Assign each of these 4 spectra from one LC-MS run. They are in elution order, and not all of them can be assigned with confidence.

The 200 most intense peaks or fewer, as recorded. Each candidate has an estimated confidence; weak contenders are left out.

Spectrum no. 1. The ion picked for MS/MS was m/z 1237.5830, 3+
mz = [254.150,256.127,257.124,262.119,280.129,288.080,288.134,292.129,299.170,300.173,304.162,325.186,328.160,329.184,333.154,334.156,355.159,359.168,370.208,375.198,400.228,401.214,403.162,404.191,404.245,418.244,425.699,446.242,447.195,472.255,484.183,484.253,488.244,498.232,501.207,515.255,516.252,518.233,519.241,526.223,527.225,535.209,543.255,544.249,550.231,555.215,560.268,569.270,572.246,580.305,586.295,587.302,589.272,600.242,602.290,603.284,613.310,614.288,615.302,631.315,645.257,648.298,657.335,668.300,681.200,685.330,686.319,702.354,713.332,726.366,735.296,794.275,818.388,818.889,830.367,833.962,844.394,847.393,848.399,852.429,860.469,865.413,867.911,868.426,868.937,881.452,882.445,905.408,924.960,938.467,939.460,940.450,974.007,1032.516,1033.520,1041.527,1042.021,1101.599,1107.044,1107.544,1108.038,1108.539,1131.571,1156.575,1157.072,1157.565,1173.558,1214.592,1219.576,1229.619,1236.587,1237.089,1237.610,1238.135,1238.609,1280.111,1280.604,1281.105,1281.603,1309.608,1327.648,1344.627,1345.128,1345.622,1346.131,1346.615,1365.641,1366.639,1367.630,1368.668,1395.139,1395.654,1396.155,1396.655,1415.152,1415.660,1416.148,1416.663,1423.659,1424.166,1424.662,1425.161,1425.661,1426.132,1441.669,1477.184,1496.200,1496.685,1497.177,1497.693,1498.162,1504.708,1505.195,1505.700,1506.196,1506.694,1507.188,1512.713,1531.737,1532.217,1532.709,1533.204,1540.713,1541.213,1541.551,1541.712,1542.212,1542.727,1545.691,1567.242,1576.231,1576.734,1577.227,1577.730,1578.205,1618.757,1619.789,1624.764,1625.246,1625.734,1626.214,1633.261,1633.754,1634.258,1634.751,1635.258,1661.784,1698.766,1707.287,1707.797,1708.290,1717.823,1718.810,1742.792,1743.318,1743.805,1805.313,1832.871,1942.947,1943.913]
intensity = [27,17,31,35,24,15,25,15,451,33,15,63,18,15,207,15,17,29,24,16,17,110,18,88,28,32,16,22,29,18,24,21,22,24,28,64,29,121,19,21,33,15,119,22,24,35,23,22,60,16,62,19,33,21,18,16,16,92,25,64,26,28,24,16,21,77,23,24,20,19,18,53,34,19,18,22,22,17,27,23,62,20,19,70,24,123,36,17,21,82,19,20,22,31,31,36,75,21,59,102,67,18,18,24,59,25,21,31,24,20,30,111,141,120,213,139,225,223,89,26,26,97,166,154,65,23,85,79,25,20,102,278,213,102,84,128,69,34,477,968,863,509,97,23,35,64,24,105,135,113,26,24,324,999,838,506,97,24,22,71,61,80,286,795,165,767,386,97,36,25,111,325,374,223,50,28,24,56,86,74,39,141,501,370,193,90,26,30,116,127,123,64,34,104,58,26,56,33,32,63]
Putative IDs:
#1 INAFNAAYGTESC[Carbamidomethyl]VMSFIVNRPSNE[Carbamidomethyl]PGFYLER, 35%
Fragment matches: int(NAA) 257.12 | int(AYG) 292.13 | b3+ 299.17 | b3+ M+1 300.17 | y2+ 304.16 | int(NAF) 333.15 | int(NAF) M+1 334.16 | int(AFNA) 404.19 | a4+ 418.24 | b4+ 446.24 | int(NAFN) 447.20 | b5-NH3+ 543.26 | y4+ 580.31 | b6-H2O+ 613.31 | b6-NH3+ 614.29 | b6+ 631.32 | b7-NH3+ 685.33 | b7+ 702.35 | y13++ 818.39 | y13++ M+1 818.89 | b8-NH3+ 848.40 | b8+ 865.41 | y7+ 881.45 | b9-NH3+ 905.41 | y17-H2O++ 1032.52 | y17++ 1041.53 | y17++ M+1 1042.02 | y18++ 1107.04 | y18++ M+1 1107.54 | y18++ M+2 1108.04 | y18++ M+3 1108.54 | y19++ 1156.58 | y19++ M+1 1157.07 | y19++ M+2 1157.57 | b21++ 1173.56 | y21++ 1280.11 | y21++ M+1 1280.60 | y21++ M+2 1281.11 | y21++ M+3 1281.60 | y22++ 1344.63 | y22++ M+1 1345.13 | y22++ M+2 1345.62 | y22++ M+3 1346.13 | y11+ 1365.64 | y11+ M+1 1366.64 | y11+ M+2 1367.63 | y23++ 1395.14 | y24-NH3++ 1415.15 | y24-NH3++ M+1 1415.66 | y24++ 1423.66 | y24++ M+1 1424.17 | y24++ M+2 1424.66 | y24++ M+3 1425.16 | y25-H2O++ 1496.20 | y25-NH3++ 1496.69 | y25-NH3++ M+1 1497.18 | y12-NH3+ 1504.71 | y25++ 1505.20 | y25++ M+1 1505.70 | y25++ M+2 1506.20 | y25++ M+3 1506.69 | y26-NH3++ 1532.22 | y26-NH3++ M+1 1532.71 | y26-NH3++ M+2 1533.20 | y26++ 1540.71 | y26++ M+1 1541.21 | y26++ M+2 1541.71 | y26++ M+3 1542.21 | y27-H2O++ 1567.24 | y27++ 1576.23 | y27++ M+1 1576.73 | y27++ M+2 1577.23 | y27++ M+3 1577.73 | y13-NH3+ 1618.76 | y28++ 1633.26 | y28++ M+1 1633.75 | y28++ M+2 1634.26 | y28++ M+3 1634.75 | y14-NH3+ 1717.82

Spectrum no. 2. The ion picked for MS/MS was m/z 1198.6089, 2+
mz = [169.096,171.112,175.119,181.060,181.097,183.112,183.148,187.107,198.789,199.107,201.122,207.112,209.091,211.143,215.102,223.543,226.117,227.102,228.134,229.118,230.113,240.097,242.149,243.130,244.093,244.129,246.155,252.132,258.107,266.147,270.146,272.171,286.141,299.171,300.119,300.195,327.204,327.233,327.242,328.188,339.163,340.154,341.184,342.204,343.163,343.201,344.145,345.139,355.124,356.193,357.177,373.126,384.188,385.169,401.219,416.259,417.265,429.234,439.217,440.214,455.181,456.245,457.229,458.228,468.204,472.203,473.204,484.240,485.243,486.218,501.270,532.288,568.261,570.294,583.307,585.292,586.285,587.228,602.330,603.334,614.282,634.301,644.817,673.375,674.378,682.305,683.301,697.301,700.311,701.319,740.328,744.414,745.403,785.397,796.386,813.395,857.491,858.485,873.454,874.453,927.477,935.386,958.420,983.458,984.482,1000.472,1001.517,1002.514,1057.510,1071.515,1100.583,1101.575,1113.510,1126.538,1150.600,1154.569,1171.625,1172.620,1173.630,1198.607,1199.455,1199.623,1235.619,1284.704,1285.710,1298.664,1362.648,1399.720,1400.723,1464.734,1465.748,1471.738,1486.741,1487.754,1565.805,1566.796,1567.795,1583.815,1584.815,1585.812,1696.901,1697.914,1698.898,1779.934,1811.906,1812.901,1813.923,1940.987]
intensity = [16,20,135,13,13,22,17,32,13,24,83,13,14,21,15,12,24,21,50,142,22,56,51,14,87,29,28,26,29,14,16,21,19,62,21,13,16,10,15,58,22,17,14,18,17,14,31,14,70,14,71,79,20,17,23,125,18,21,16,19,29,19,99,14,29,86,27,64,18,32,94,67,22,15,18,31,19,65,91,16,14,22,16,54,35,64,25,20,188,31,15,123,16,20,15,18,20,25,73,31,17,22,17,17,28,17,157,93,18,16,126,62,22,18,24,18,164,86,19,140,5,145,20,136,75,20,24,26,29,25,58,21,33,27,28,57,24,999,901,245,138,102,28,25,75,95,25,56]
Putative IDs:
#1 IN[Deamidated]VEQDLPSDLAVQEAAWGLAR, 85%
#2 INVEQ[Deamidated]DLPSDLAVQEAAWGLAR, 15%
These differ only in where the modification sits.
Error: +0.5 ppm
Bond coverage: 19 of 21
Fragment matches under the best match: int(AV) 171.11 | y1+ 175.12 | int(LP-CO) 183.15 | int(N[Deamidated]V-CO) 187.11 | a2+ 201.12 | int(LP) 211.14 | int(N[Deamidated]V) 215.10 | int(VQ) 228.13 | b2+ 229.12 | int(EQ-CO) 230.11 | int(EQ-H2O) 240.10 | int(GLA) 242.15 | int(QD) 244.09 | y2+ 246.16 | int(EQ) 258.11 | int(AVQ) 299.17 | int(PSD) 300.12 | a3+ 300.20 | b3+ 328.19 | int(VEQ-H2O) 339.16 | int(N[Deamidated]VE) 344.15 | int(VEQ) 357.18 | y4+ 416.26 | y4+ M+1 417.27 | a4+ 429.23 | b4-H2O+ 439.22 | b4+ 457.23 | int(N[Deamidated]VEQ) 472.20 | int(N[Deamidated]VEQ) M+1 473.20 | int(PSDLA) 484.24 | int(PSDLA) M+1 485.24 | int(EQDL) 486.22 | b5-NH3+ 568.26 | int(PSDLAV) 583.31 | b5+ 585.29 | y5+ 602.33 | y5+ M+1 603.33 | y6+ 673.38 | y6+ M+1 674.38 | b6-H2O+ 682.31 | b6+ 700.31 | b6+ M+1 701.32 | y7+ 744.41 | b7+ 813.40 | y8+ 873.45 | y8+ M+1 874.45 | y9-NH3+ 984.48 | y9+ 1001.52 | y9+ M+1 1002.51 | y10+ 1100.58 | y11+ 1171.63 | y11+ M+1 1172.62 | y11+ M+2 1173.63 | precursor++ 1198.61 | y12+ 1284.70 | y12+ M+1 1285.71 | y13+ 1399.72 | y13+ M+1 1400.72 | y14+ 1486.74 | y14+ M+1 1487.75 | y15-H2O+ 1565.81 | y15-NH3+ 1566.80 | y15-NH3+ M+1 1567.80 | y15+ 1583.82 | y15+ M+1 1584.82 | y15+ M+2 1585.81 | y16+ 1696.90 | y16+ M+1 1697.91 | y17+ 1811.91 | y17+ M+1 1812.90

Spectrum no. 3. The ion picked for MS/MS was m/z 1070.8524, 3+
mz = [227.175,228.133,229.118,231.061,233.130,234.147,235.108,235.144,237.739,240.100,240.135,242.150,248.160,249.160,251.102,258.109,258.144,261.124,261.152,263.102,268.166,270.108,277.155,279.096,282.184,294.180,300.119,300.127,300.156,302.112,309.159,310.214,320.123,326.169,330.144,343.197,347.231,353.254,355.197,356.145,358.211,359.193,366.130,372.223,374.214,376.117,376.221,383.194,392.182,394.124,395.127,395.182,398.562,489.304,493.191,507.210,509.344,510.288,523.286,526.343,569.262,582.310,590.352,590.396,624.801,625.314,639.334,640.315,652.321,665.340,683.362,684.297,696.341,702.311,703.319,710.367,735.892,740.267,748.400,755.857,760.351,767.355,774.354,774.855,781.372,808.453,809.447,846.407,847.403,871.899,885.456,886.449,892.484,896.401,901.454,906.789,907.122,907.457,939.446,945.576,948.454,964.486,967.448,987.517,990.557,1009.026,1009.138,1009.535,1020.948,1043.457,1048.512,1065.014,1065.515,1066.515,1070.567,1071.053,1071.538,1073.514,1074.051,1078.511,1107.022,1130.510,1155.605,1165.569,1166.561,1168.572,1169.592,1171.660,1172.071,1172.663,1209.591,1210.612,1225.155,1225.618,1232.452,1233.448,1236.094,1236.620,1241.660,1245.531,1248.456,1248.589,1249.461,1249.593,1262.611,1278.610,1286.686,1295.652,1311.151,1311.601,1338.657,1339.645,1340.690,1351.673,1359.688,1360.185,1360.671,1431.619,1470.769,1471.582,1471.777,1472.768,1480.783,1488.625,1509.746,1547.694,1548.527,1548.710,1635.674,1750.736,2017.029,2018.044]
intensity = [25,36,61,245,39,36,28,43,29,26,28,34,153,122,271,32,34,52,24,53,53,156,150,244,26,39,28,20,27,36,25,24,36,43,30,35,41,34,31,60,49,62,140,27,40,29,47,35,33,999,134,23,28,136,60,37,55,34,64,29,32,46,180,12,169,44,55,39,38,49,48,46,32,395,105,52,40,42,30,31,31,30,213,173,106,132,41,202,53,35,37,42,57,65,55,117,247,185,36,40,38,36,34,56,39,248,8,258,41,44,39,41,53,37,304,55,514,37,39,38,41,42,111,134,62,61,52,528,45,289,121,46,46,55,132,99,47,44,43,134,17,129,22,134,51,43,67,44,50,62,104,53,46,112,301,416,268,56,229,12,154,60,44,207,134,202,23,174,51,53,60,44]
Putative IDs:
#1 DDYVPGDLGFDPLGLKPSDPEELITLQTK plus a calcium ion in place of two protons (+37.947 Da), site not determined, 90%
Fragment matches: b2+ 231.06 | y2+ 248.16 | int(PLG) 268.17 | int(PGD) 270.11 | int(PSD) 300.12 | int(TLQ) 343.20 | int(PEE) 356.15 | y3-H2O+ 358.21 | y3-NH3+ 359.19 | a3+ 366.13 | b3-H2O+ 376.12 | y3+ 376.22 | int(PGDL) 383.19 | b3+ 394.12 | b3+ M+1 395.13 | y4+ 489.30 | b4+ 493.19 | int(PLGLK) 509.34 | int(PEELI) 582.31 | y5+ 590.35 | int(PEELIT) 683.36 | y13++ 735.89 | y8+ 945.58 | y21++ 1168.57 | y10+ 1171.66 | y10+ M+1 1172.66 | y22++ 1225.16 | b11+ 1232.45 | b11+ M+1 1233.45 | b23-H2O++ 1245.53 | y11+ 1286.69 | y24++ 1311.15 | y25++ 1359.69 | y25++ M+1 1360.19 | y13+ 1470.77 | y13+ M+1 1471.78 | y13+ M+2 1472.77

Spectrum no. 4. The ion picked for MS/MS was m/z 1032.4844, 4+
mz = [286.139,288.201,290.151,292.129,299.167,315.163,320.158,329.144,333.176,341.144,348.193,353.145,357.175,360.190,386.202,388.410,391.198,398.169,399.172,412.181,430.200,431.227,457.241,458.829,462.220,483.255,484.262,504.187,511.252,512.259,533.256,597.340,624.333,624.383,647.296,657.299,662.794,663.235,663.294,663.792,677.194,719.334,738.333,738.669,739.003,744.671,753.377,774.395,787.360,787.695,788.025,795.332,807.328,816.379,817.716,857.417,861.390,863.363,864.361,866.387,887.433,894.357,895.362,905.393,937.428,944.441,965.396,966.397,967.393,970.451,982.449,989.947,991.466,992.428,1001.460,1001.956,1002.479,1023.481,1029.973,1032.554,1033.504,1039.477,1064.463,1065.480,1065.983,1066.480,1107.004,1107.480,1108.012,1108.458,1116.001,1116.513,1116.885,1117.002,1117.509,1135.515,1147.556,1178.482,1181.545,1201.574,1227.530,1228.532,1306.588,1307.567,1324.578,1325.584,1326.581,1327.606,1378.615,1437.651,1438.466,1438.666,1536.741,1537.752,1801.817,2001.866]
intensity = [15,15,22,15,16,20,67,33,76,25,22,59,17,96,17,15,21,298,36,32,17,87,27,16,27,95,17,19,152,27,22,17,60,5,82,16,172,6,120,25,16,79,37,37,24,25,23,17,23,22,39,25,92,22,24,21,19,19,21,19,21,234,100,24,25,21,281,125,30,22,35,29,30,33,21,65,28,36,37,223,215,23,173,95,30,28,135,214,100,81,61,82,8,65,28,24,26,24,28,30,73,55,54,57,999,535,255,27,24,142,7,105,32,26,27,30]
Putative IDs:
#1 YAYIIENDGFTE[Carbamidomethyl]KAEAEGATFAAAVLPYVASC[Carbamidomethyl]NAEDAK, 30%
#2 YAYIIENDGFTEKAE[Carbamidomethyl]AEGATFAAAVLPYVASC[Carbamidomethyl]NAEDAK, 25%
#3 YAYIIENDGFTEK[Carbamidomethyl]AEAEGATFAAAVLPYVASC[Carbamidomethyl]NAEDAK, 5%
These differ only in where the modification sits.
Fragment matches under the best match: int(FAA) 290.15 | y3-H2O+ 315.16 | int(ATF) 320.16 | int(AEGA) 329.14 | y3+ 333.18 | int(AYI) 348.19 | int(IEN) 357.18 | int(PYV) 360.19 | int(E[Carbamidomethyl]KA) 386.20 | int(ATFA) 391.20 | b3+ 398.17 | b3+ M+1 399.17 | int(PYVA) 431.23 | y4+ 462.22 | a4+ 483.26 | a4+ M+1 484.26 | b4+ 511.25 | b4+ M+1 512.26 | y5+ 533.26 | b5+ 624.33 | y6+ 647.30 | y12++ 662.79 | y12++ M+1 663.29 | y12++ M+2 663.79 | y13++ 719.33 | b6+ 753.38 | y7+ 807.33 | y8+ 894.36 | y8+ M+1 895.36 | y9+ 965.40 | y9+ M+1 966.40 | y9+ M+2 967.39 | b8+ 982.45 | b17++ 1001.46 | b18++ 1029.97 | b9+ 1039.48 | y10+ 1064.46 | b19++ 1065.48 | b19++ M+1 1065.98 | b19++ M+2 1066.48 | b20-H2O++ 1107.00 | b20-NH3++ 1107.48 | b20++ 1116.00 | y11+ 1227.53 | y11+ M+1 1228.53 | y12+ 1324.58 | y12+ M+1 1325.58 | y12+ M+2 1326.58 | y13+ 1437.65 | y13+ M+1 1438.67 | y14+ 1536.74 | y14+ M+1 1537.75 | b15+ 1801.82

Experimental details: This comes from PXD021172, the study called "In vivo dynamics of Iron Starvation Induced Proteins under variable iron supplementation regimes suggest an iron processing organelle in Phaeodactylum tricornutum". Sample source (organism): Phaeodactylum tricornutum. The sample: material: cells. Digestion: trypsin. The spectra were recorded on Q Exactive Plus.